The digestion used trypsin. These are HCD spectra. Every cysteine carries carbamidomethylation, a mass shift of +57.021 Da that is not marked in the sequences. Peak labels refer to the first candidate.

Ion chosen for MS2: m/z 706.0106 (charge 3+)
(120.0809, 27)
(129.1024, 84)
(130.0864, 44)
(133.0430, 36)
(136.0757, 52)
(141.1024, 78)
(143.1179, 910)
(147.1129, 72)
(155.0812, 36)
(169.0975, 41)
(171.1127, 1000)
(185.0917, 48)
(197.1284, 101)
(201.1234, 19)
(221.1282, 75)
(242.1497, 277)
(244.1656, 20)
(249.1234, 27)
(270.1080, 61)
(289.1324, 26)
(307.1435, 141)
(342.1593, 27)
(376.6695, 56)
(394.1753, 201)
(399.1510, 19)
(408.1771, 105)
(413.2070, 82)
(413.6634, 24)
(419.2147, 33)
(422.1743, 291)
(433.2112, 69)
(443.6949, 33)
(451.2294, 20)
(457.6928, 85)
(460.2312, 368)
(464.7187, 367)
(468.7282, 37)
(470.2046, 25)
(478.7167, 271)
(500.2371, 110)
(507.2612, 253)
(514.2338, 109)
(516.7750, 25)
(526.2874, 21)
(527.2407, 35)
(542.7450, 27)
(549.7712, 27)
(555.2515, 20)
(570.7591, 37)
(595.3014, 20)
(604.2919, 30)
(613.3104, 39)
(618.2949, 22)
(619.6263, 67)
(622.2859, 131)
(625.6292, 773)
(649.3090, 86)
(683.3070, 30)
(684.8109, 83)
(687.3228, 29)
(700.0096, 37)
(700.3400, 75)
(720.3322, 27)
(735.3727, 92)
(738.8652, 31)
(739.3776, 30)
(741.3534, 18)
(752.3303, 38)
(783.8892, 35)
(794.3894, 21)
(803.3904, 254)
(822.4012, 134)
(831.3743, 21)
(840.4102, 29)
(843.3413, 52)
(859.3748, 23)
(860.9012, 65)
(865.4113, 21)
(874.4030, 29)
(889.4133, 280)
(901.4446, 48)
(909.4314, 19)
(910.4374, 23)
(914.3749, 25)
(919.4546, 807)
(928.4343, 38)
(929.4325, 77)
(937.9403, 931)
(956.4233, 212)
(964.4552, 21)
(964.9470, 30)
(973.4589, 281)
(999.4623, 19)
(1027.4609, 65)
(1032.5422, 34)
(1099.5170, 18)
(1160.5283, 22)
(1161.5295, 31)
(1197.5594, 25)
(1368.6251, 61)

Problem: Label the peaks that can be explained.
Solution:
129.1024  y1-H2O
130.0864  y1-NH3
133.0430  C(cam) immonium
141.1024  int. AP-CO
143.1179  a2
147.1129  y1
155.0812  int. PG
169.0975  int. AP
171.1127  b2
185.0917  int. PS
201.1234  int. SL
242.1497  b3
270.1080  int. PGD
289.1324  y2-H2O
307.1435  y2
394.1753  y3
399.1510  int. PGDE
451.2294  y8-H2O++
460.2312  y8++
507.2612  y4
516.7750  y9++
526.2874  int. PSLDL
542.7450  b10++
555.2515  int. PGDER
622.2859  y5
625.6292  y16+++
649.3090  y17+++
683.3070  int. PGDERQ
700.0096  precursor-H2O+++
700.3400  precursor-NH3+++
735.3727  y6
738.8652  y12++
794.3894  y13-H2O++
803.3904  y13++
822.4012  y7
860.9012  y14++
889.4133  y15++
901.4446  y8-H2O
919.4546  y8
929.4325  y16-NH3++
937.9403  y16++
964.4552  y17-H2O++
964.9470  y17-NH3++
973.4589  y17++
1032.5422  y9
1197.5594  b11

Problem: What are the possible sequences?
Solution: {"GIAPGDERQCLPSLDLSCK": 0.99}